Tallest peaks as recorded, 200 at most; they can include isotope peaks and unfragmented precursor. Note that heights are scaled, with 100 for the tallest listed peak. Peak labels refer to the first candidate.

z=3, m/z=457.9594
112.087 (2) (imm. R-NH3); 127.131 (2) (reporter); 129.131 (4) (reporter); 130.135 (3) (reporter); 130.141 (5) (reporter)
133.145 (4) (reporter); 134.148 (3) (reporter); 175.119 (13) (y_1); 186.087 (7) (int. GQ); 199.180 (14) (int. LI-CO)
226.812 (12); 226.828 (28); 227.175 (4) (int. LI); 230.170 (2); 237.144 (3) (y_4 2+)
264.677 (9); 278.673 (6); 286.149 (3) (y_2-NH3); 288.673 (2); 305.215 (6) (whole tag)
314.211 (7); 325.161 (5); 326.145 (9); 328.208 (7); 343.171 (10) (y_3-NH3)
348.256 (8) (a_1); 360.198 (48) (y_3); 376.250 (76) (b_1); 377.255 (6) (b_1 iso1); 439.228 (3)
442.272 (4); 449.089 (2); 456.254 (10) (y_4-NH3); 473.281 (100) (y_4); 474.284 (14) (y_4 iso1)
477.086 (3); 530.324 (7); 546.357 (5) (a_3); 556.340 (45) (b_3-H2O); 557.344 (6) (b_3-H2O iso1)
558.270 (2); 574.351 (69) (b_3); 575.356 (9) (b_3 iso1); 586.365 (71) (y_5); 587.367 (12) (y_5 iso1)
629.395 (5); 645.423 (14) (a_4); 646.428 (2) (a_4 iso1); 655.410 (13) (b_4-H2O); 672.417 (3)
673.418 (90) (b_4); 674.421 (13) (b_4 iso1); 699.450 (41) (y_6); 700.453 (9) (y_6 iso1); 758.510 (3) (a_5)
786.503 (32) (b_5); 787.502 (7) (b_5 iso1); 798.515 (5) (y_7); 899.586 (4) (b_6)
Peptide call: [+304.2071]-APTVLIIGQR, 99%
Intensity explained: 87% | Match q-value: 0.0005 | Source protein: Probable hydrolytic enzyme (Bd0873, Q6MPI1) | Species: Bdellovibrio bacteriovorus | Order taken from the database: P2-T3, G8-Q9

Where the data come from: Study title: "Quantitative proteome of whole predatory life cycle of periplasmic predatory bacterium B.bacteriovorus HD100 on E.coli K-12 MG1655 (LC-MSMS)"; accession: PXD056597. Taxonomy: Bdellovibrio bacteriovorus HD100. The digesting enzyme was trypsin. The experiment used Orbitrap Fusion Lumos as its mass spectrometer.